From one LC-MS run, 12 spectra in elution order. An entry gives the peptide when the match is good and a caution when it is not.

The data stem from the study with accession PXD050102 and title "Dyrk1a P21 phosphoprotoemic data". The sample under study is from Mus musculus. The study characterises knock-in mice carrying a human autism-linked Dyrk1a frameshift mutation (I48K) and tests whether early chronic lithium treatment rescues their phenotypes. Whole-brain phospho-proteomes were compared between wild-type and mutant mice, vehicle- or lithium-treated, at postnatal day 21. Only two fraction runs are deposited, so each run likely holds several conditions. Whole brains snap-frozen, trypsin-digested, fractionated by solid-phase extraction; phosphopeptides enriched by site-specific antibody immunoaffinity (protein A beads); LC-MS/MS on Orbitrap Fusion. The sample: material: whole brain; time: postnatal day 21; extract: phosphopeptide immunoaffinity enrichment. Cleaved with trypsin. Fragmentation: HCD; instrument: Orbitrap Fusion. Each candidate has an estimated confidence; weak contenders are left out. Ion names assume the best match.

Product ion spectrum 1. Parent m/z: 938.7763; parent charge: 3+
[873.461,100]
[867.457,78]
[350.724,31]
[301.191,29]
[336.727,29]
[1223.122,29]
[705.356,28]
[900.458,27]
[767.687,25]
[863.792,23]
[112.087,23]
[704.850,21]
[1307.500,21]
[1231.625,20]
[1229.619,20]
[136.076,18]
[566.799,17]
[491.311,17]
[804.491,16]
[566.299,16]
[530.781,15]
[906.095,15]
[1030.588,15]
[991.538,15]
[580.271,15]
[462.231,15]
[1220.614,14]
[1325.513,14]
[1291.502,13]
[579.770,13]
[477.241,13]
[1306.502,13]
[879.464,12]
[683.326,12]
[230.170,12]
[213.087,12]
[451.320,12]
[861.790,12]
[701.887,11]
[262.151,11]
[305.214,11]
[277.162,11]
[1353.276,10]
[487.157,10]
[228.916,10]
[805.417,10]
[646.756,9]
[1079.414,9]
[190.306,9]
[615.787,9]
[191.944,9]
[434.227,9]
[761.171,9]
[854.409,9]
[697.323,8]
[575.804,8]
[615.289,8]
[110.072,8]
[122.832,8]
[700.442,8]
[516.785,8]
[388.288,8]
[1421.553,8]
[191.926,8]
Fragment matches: 451.320 -> y1 +K[TMTpro]; 804.491 -> y4 +PQQ; 1030.588 -> y6 +PE; 701.887 -> y9^2 +SER; 991.538 -> b6; 579.770 -> b7^2 +S[Phospho]; 1325.513 -> b8 +S[Phospho]; 530.781 -> b7-H3PO4^2; 112.087 -> immonium R-NH3; 305.214 -> cleaved tag; 580.271 -> b7^2 M+1
Candidate sequences:
#1 [Acetyl]-SVNSEK[TMTpro]S[Phospho]S[Phospho]SSERPEPQQK[TMTpro] (prob. 0.25)
#2 [Acetyl]-SVNSEK[TMTpro]S[Phospho]SS[Phospho]SERPEPQQK[TMTpro] (prob. 0.20)
#3 [Acetyl]-SVNSEK[TMTpro]SS[Phospho]S[Phospho]SERPEPQQK[TMTpro] (prob. 0.10)
#4 [Acetyl]-S[Phospho]VNS[Phospho]EK[TMTpro]SSSSERPEPQQK[TMTpro] (prob. 0.05)
These differ only in where the modification sits.
Precursor neutral mass: 2813.307 Da

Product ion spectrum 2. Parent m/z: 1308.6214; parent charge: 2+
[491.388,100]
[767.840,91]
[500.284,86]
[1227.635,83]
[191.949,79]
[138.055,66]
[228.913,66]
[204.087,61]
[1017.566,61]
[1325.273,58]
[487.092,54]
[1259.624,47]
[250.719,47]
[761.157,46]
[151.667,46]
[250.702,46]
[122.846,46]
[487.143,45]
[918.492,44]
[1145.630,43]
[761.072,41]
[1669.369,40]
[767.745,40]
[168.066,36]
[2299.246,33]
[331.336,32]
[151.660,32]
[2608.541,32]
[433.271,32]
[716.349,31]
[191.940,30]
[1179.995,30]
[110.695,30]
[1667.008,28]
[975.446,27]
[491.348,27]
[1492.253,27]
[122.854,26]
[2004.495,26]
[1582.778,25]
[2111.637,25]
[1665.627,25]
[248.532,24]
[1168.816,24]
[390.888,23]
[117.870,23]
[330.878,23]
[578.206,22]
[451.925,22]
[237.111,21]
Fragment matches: 500.284 -> y4; 433.271 -> b1 +[TMTpro]-Q; 918.492 -> b5; 1017.566 -> b6 +V; 1145.630 -> b7 +Q; 716.349 -> y6-H3PO4; 975.446 -> y9-H3PO4; 1259.624 -> p-H3PO4^2
Candidate sequences:
#1 [TMTpro]-QQTQQVQSPVDSATM[Oxidation]S[Phospho]PVER (prob. 0.70)
#2 [TMTpro]-QQTQQVQSPVDS[Phospho]ATM[Oxidation]SPVER (prob. 0.10)
These differ only in where the modification sits.
Precursor neutral mass: 2615.228 Da

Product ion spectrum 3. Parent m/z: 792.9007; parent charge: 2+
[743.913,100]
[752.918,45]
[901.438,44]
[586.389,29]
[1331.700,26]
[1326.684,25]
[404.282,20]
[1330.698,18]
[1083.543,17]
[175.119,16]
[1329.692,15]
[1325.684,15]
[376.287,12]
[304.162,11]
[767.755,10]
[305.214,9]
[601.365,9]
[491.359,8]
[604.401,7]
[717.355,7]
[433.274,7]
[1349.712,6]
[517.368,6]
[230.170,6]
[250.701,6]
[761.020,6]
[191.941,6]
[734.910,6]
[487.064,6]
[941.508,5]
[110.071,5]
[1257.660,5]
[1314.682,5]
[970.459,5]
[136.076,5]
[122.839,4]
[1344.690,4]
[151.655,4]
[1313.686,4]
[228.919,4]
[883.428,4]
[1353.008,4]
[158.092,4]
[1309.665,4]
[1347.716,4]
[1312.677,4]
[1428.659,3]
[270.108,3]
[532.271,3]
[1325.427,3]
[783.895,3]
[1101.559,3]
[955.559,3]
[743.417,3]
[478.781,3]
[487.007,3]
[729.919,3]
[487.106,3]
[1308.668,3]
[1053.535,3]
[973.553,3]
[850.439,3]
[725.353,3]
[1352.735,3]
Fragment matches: 175.119 -> y1 +R; 304.162 -> y2 +E; 532.271 -> y4 +VE; 717.355 -> y6 +GQ; 901.438 -> y8 +PS; 404.282 -> b1 +[TMTpro]-V; 517.368 -> b2 +L; 1053.535 -> b7; 158.092 -> y1-NH3; 883.428 -> y8-H2O; 970.459 -> y9-H3PO4; 1083.543 -> y10-H3PO4; 586.389 -> b3-H3PO4; 850.439 -> b5-H2O; 955.559 -> b7-H3PO4; 376.287 -> a1; 743.913 -> p-H3PO4^2; 783.895 -> p-H2O^2; 305.214 -> cleaved tag
Candidate sequences:
#1 [TMTpro]-VLS[Phospho]PSGQVEER (prob. 0.98)
Elemental formula: C58[13C]7H111N16[15N]2O25P
Precursor error: -0.8 ppm
Bonds covered: 7 of 10
Precursor neutral mass: 1583.787 Da

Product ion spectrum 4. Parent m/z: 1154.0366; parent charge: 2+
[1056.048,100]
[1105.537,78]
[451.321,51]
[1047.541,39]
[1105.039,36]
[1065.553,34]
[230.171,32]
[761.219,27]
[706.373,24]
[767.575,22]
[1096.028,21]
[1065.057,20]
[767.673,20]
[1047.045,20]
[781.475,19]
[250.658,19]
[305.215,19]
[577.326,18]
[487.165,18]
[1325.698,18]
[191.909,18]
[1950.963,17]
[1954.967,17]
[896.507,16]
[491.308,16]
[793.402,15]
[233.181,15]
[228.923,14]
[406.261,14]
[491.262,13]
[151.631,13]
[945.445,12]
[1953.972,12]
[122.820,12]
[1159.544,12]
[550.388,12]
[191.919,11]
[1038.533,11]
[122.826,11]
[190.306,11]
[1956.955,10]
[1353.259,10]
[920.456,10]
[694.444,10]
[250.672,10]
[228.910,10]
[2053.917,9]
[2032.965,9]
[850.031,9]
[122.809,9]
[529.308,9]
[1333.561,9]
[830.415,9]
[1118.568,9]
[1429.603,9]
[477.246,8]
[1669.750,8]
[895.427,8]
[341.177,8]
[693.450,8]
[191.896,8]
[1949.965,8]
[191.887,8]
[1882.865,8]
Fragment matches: 451.321 -> y1 +K[TMTpro]; 550.388 -> y2 +V; 694.444 -> y4 +GS; 781.475 -> y5 +S; 896.507 -> y6 +D; 406.261 -> b1 +[TMTpro]-T; 577.326 -> b3 +GN; 706.373 -> b4 +E; 793.402 -> b5 +S; 1159.544 -> y8-NH3; 1105.039 -> p-H3PO4^2; 305.215 -> cleaved tag; 1105.537 -> p-H3PO4^2 M+1
Candidate sequences:
#1 [TMTpro]-TGNESGS[Phospho]NLS[Phospho]DSGSVK[TMTpro] (prob. 0.80)
Precursor neutral mass: 2306.059 Da

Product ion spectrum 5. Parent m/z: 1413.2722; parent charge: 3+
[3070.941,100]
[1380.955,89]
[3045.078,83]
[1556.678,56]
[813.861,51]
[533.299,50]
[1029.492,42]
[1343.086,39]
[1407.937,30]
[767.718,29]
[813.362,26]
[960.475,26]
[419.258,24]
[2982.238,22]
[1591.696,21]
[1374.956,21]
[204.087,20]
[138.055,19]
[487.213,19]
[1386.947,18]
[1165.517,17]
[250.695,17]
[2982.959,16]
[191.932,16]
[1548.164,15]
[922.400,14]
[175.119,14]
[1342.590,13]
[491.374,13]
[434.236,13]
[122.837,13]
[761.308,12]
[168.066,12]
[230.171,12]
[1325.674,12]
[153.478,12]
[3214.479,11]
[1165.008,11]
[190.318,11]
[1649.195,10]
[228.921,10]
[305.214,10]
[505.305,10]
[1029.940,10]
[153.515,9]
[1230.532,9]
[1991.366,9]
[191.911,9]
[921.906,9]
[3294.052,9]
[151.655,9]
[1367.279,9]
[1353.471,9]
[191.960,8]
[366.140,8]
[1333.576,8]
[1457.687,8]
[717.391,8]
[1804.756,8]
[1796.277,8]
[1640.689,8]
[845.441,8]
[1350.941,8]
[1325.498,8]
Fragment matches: 175.119 -> y1 +R; 434.236 -> y4 +SAT; 813.362 -> y14^2; 1165.008 -> y21^2; 1342.590 -> y24^2 +PEE; 1804.756 -> y32^2; 419.258 -> b1 +[TMTpro]-N; 533.299 -> b2 +N; 717.391 -> b4 +PS; 845.441 -> b5 +Q; 960.475 -> b6 +D; 1333.576 -> y24-H2O^2; 1029.492 -> b7-H3PO4; 2982.238 -> b24-NH3; 505.305 -> a2; 305.214 -> cleaved tag; 1165.517 -> y21^2 M+1; 1343.086 -> y24^2 M+1
Candidate sequences:
#1 [TMTpro]-NNPSQDS[Phospho]PC[Carbamidomethyl]GLPEEGTLSETDRETC[Carbamidomethyl]EQASTESATR (prob. 0.90)
Elemental formula: C158[13C]7H267N48[15N]2O74PS2
Precursor error: -1.7 ppm
Bonds covered: 11 of 34
Precursor neutral mass: 4236.795 Da

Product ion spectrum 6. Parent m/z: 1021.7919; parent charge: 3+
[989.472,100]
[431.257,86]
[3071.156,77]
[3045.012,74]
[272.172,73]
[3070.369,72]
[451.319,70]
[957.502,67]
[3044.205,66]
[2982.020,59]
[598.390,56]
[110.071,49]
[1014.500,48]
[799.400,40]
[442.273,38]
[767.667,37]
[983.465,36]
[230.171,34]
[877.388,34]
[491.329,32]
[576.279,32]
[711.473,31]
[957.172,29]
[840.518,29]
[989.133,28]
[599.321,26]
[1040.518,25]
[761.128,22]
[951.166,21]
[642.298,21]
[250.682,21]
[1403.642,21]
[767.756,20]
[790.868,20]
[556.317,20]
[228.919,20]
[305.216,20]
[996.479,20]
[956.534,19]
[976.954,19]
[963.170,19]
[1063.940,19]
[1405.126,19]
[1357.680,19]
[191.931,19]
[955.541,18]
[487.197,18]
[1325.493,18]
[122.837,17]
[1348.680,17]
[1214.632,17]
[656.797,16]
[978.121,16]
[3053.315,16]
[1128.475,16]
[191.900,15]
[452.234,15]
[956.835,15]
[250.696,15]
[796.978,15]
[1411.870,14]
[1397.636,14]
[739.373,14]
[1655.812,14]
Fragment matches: 451.319 -> y1 +K[TMTpro]; 598.390 -> y2 +F; 711.473 -> y3 +L; 840.518 -> y4 +E; 955.541 -> y5 +D; 442.273 -> b1 +[TMTpro]-H; 556.317 -> b2 +N; 799.400 -> b4 +QD; 1014.500 -> b6 +SQ; 576.279 -> b7^2 +H; 996.479 -> b6-H2O; 790.868 -> b11-H3PO4^2; 989.133 -> p-H3PO4^3; 110.071 -> immonium H; 305.216 -> cleaved tag
Candidate sequences:
#1 [TMTpro]-HNQDSQHC[Carbamidomethyl]SLS[Phospho]GDEEDELFK[TMTpro] (prob. 0.65)
#2 [TMTpro]-HNQDSQHC[Carbamidomethyl]S[Phospho]LSGDEEDELFK[TMTpro] (prob. 0.30)
These differ only in where the modification sits.
Precursor neutral mass: 3062.354 Da

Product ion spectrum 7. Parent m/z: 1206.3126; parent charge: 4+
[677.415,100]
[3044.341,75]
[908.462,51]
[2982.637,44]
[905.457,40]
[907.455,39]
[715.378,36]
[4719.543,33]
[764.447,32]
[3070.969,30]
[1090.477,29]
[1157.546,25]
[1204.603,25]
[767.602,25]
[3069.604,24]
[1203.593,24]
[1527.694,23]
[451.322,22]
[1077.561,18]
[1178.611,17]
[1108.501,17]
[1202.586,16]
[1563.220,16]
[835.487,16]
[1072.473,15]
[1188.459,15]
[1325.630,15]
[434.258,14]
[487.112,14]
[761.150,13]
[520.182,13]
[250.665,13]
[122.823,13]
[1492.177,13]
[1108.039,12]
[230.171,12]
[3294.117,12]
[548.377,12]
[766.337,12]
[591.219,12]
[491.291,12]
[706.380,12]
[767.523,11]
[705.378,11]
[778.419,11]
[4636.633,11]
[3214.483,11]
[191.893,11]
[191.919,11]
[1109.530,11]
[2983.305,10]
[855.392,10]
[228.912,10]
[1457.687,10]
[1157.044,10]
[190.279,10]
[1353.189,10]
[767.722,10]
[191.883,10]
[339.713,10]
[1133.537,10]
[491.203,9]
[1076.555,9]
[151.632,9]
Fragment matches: 451.322 -> y1 +K[TMTpro]; 677.415 -> y3 +PE; 764.447 -> y4 +S; 835.487 -> y5 +A; 715.378 -> y11^2; 434.258 -> b1 +[TMTpro]-E; 1133.537 -> b8; 1492.177 -> b22^2; 1527.694 -> b23^2 +A; 1563.220 -> b24^2 +A; 706.380 -> y11-H2O^2; 3214.483 -> y25-NH3
Candidate sequences:
#1 [TMTpro]-EAQGQEGEEAEEGEEK[TMTpro]EEEEGAAATS[Phospho]PPAEEAASPEK[TMTpro] (prob. 0.80)
#2 [TMTpro]-EAQGQEGEEAEEGEEK[TMTpro]EEEEGAAAT[Phospho]SPPAEEAASPEK[TMTpro] (prob. 0.05)
These differ only in where the modification sits.
Precursor neutral mass: 4821.221 Da

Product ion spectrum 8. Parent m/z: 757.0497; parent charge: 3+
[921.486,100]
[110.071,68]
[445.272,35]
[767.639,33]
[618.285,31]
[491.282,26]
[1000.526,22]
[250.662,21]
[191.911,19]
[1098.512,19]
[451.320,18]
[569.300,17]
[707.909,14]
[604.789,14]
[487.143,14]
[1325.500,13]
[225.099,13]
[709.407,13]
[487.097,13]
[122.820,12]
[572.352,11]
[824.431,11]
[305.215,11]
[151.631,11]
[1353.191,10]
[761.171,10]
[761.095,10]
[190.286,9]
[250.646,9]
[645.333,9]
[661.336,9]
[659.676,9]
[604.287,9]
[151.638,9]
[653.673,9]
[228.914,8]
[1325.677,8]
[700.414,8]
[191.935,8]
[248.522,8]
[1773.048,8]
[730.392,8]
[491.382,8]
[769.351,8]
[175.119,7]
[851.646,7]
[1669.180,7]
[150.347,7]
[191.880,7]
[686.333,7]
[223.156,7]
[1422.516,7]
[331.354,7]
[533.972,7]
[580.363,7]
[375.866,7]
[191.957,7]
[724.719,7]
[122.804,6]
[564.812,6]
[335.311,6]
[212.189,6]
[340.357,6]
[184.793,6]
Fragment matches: 451.320 -> y1 +K[TMTpro]; 580.363 -> y2 +E; 709.407 -> y3 +E; 824.431 -> y4 +D; 921.486 -> y5 +P; 769.351 -> b4; 1098.512 -> b7 +TLD; 618.285 -> b8^2 +H; 445.272 -> b2-H3PO4; 1000.526 -> b7-H3PO4; 569.300 -> b8-H3PO4^2; 110.071 -> immonium H; 305.215 -> cleaved tag
Candidate sequences:
#1 [TMTpro]-AS[Phospho]PETLDHLPDEEK[TMTpro] (prob. 0.98)
Elemental formula: C83[13C]14H156N19[15N]4O36P
Precursor error: +4.4 ppm
Bonds covered: 8 of 13
Precursor neutral mass: 2268.127 Da

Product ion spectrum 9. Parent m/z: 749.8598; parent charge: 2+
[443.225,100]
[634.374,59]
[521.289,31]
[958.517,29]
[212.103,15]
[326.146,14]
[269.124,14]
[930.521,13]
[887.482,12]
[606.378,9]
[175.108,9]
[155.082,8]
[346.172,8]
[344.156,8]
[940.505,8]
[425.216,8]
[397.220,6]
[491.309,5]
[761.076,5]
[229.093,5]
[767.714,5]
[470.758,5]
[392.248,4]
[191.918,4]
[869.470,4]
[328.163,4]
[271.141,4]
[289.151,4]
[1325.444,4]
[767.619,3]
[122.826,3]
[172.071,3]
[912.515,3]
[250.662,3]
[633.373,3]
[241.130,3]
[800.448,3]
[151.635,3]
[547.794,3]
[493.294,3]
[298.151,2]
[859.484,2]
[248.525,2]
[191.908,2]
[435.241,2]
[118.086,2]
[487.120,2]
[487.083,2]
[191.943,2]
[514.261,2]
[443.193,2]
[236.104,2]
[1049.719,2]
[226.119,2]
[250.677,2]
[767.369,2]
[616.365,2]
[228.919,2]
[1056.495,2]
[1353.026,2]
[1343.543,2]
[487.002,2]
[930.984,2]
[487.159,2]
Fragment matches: 118.086 -> y1 +V; 175.108 -> y2 +G; 289.151 -> y4 +GG; 346.172 -> y5 +G; 443.225 -> y6 +P; 514.261 -> y7 +A; 392.248 -> b1 +[TMTpro]-S; 521.289 -> b2 +E; 634.374 -> b3 +L; 1056.495 -> b7; 271.141 -> y4-H2O; 767.369 -> y10-H3PO4; 616.365 -> b3-H2O; 800.448 -> b5-H3PO4; 887.482 -> b6-H3PO4; 958.517 -> b7-H3PO4; 493.294 -> a2; 606.378 -> a3; 155.082 -> internal PG; 172.071 -> internal GGG; 212.103 -> internal PGG; 226.119 -> internal APG; 229.093 -> internal GGGG; 269.124 -> internal PGGG; 326.146 -> internal PGGGG
Candidate sequences:
#1 [TMTpro]-SELPS[Phospho]SAPGGGGV (prob. 0.60)
#2 [TMTpro]-SELPSS[Phospho]APGGGGV (prob. 0.40)
These differ only in where the modification sits.
Precursor neutral mass: 1497.705 Da

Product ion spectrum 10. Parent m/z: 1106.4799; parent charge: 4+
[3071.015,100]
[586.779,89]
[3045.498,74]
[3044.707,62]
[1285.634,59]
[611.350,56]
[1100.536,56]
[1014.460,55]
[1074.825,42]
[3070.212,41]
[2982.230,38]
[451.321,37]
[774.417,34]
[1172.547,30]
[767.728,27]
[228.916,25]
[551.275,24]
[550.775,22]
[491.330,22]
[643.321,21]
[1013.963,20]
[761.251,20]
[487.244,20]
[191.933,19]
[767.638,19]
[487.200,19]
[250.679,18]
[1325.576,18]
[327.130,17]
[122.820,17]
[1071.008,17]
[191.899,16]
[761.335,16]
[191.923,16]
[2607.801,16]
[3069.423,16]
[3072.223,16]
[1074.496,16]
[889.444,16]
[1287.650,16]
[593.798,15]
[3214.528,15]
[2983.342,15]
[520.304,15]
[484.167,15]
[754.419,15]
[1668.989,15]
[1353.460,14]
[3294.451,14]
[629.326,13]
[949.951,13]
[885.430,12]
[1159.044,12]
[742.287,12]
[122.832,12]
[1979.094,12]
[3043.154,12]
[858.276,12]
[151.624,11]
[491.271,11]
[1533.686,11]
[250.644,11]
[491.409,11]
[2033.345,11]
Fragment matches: 451.321 -> y1 +K[TMTpro]; 611.350 -> y2 +C[Carbamidomethyl]; 774.417 -> y3 +Y; 889.444 -> y4 +D; 1100.536 -> y6 +PN; 550.775 -> y6^2; 520.304 -> b3 +[TMTpro]-GSA; 754.419 -> b5 +PH; 1172.547 -> b9; 586.779 -> b9^2; 1285.634 -> b10 +I; 643.321 -> b10^2; 1013.963 -> b16^2; 327.130 -> internal DPN; 742.287 -> internal PEQEEE; 551.275 -> y6^2 M+1
Candidate sequences:
#1 [TMTpro]-GSAPHSESDIPEQEEEILGS[Phospho]DDDEQEDPNDYC[Carbamidomethyl]K[TMTpro] (prob. 0.90)
Elemental formula: C167[13C]14H275N42[15N]4O78PS
Precursor error: +2.9 ppm
Bonds covered: 10 of 32
Precursor neutral mass: 4421.890 Da

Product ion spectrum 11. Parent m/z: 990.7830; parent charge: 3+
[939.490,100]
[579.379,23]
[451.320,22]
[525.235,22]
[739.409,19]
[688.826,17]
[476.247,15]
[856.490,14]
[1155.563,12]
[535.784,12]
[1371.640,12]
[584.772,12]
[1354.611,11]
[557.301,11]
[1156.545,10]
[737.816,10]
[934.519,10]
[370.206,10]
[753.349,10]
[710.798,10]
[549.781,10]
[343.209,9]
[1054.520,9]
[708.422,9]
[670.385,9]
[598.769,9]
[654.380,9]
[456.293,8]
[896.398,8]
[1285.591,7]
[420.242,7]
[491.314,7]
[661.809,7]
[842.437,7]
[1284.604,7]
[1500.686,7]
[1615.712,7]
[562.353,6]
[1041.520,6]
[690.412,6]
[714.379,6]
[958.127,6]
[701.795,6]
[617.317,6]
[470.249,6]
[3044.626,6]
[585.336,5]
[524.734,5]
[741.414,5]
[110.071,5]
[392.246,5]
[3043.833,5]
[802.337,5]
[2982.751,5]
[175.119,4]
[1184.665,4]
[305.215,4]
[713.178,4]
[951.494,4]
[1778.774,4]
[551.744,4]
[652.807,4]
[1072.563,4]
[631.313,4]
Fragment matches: 451.320 -> y1 +K[TMTpro]; 579.379 -> y3 +AG; 708.422 -> y4 +E; 392.246 -> b1 +[TMTpro]-S; 491.314 -> y2-NH3; 562.353 -> y3-NH3; 690.412 -> y4-H2O; 476.247 -> y6-NH3^2; 958.127 -> p-H3PO4^3; 305.215 -> cleaved tag
Candidate sequences:
#1 [TMTpro]-ST[Phospho]SDNREEAEATPETEMEAGK[TMTpro] (prob. 0.80)
Precursor neutral mass: 2969.327 Da

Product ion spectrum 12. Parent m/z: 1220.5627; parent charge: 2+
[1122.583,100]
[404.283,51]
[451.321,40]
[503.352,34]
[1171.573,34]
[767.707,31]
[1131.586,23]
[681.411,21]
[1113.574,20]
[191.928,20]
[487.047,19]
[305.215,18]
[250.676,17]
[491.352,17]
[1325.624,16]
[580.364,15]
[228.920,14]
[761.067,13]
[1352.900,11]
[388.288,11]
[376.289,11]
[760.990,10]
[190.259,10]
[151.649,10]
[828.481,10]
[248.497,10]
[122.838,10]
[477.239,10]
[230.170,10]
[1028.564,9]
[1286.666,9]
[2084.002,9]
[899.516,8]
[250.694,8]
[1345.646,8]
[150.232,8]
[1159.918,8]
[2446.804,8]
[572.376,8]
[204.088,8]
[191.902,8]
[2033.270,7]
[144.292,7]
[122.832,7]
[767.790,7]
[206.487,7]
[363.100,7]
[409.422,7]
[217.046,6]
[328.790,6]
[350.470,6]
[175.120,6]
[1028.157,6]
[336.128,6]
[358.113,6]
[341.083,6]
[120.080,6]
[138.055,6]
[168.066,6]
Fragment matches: 451.321 -> y1 +K[TMTpro]; 580.364 -> y2 +E; 681.411 -> y3 +T; 828.481 -> y4 +F; 899.516 -> y5 +A; 1028.564 -> y6 +E; 404.283 -> b1 +[TMTpro]-V; 503.352 -> b2 +V; 572.376 -> b3-H3PO4; 376.289 -> a1; 1171.573 -> p-H3PO4^2; 120.080 -> immonium F; 305.215 -> cleaved tag
Candidate sequences:
#1 [TMTpro]-VVS[Phospho]S[Phospho]TSEEEEAFTEK[TMTpro] (prob. 0.40)
#2 [TMTpro]-VVS[Phospho]STS[Phospho]EEEEAFTEK[TMTpro] (prob. 0.25)
#3 [TMTpro]-VVS[Phospho]ST[Phospho]SEEEEAFTEK[TMTpro] (prob. 0.20)
#4 [TMTpro]-VVSS[Phospho]TS[Phospho]EEEEAFTEK[TMTpro] (prob. 0.05)
These differ only in where the modification sits.
Precursor neutral mass: 2439.111 Da